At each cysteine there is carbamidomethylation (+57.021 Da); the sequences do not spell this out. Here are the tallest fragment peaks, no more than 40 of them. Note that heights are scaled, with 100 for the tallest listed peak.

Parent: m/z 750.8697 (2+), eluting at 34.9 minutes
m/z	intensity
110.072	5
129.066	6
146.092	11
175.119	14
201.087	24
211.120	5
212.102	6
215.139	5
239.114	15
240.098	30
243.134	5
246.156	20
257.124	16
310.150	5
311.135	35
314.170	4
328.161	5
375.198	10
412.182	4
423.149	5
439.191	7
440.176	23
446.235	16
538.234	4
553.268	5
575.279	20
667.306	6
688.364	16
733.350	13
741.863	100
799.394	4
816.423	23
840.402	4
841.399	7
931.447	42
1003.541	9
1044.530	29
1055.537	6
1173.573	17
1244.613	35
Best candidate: QQAELDQLEAEAR
Probability correct: 0.99
Precursor error: +2.2 ppm | Intensity explained: 85% | Cleavages seen: 11 of 12 | Source protein: Uncharacterized protein (PSYICH_LOCUS8518, A0A9P0GG61) | Species: Psylliodes chrysocephalus | Stretches of unproven order: none
Interpreted peaks: 175.119 y1, 246.156 y2, 375.198 y3, 446.235 y4, 575.279 y5, 688.364 y6, 816.423 y7, 931.447 y8, 1044.530 y9, 1173.573 y10, 1244.613 y11, 257.124 b2, 328.161 b3, 799.394 y7-NH3, 239.114 b2-H2O, 240.098 b2-NH3, 310.150 b3-H2O, 311.135 b3-NH3, 439.191 b4-H2O, 440.176 b4-NH3, 667.306 b6-H2O, 741.863 prec-H2O++, 201.087 internal AE, 215.139 internal EL-CO, 243.134 internal EL, 314.170 internal AEL

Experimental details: Material from Psylliodes chrysocephalus was analysed. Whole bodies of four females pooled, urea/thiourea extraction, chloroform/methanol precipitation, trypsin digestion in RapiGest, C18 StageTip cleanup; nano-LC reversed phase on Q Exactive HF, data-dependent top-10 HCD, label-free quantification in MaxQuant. Conditions of this sample: material: whole body, adult females (pool of 4). Digested with trypsin. Precursors were fragmented using HCD.